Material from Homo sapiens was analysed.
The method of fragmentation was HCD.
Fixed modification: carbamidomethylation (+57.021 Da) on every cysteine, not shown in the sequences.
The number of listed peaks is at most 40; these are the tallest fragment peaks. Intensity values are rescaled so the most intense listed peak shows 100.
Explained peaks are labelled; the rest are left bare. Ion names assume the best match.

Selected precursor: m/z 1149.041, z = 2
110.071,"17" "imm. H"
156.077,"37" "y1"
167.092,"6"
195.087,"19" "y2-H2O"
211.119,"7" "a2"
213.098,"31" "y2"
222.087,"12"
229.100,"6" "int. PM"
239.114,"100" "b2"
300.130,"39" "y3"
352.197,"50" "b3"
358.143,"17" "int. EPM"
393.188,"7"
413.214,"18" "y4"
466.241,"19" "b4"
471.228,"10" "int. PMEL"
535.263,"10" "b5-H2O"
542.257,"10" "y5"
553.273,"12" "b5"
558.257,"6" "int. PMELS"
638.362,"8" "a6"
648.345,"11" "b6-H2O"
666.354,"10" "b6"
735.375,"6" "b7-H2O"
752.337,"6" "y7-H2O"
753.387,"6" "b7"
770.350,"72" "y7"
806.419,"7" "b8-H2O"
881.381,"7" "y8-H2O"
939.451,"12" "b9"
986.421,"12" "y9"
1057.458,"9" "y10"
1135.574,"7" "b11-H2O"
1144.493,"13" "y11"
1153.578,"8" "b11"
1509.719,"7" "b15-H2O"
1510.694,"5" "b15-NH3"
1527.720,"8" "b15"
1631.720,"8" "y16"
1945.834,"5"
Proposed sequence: THINSLSADTLSASEPMELSGH (firm)
Formula: C95H153N27O37S; Intensity explained: 95%; Source protein: Beta-galactosidase-1-like protein (GLB1L, Q6UWU2); Order not fixed by the main ion series: T1-H2, A8-D9, T10-L11, S14-E15, P16-M17